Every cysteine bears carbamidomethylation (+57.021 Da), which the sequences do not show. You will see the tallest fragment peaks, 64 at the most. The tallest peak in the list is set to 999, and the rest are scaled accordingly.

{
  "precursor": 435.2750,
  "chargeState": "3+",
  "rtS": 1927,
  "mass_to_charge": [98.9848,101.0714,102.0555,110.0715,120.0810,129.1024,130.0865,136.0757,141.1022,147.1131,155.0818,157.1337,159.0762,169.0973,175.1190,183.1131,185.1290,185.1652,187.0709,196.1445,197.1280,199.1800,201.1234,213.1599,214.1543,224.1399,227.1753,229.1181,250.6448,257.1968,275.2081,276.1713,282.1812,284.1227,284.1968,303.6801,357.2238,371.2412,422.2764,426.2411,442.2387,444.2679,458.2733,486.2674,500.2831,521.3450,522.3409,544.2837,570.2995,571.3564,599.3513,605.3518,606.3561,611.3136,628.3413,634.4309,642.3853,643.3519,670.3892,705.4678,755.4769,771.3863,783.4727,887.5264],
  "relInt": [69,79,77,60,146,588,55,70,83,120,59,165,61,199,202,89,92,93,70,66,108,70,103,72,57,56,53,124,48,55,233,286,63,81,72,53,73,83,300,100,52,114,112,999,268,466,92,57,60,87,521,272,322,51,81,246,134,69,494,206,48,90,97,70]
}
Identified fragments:
y1	147.11
y2	275.21
y3	422.28
y4	521.35
y5	634.43
y6	705.47
b3	357.22
b4	486.27
b5	599.35
b6	670.39
b7	783.47
y1-H2O	129.10
y1-NH3	130.09
y2-H2O	257.20
b2-NH3++	120.08
a4	458.27
a5	571.36
a7	755.48
int. IA-CO	157.13
int. VT-H2O	183.11
int. IA	185.13
int. IV-CO	185.17
int. VT	201.12
int. IV	213.16
int. FK	276.17
int. AIV	284.20
imm(E)	102.06
Sequence: RVTEIAIVFKK
ID confidence: confident, 99%
Mods: none
Chemical formula: C61H106N16O15
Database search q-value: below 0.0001
Species: Frankia alni
Measured neutral mass: 1302.803 Da

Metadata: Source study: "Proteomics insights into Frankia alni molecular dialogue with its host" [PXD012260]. Sample origin: Frankia alni ACN14a. Conditions of this sample: strain: ACN14a. Protein cleavage by trypsin. The measurements were made on Q Exactive.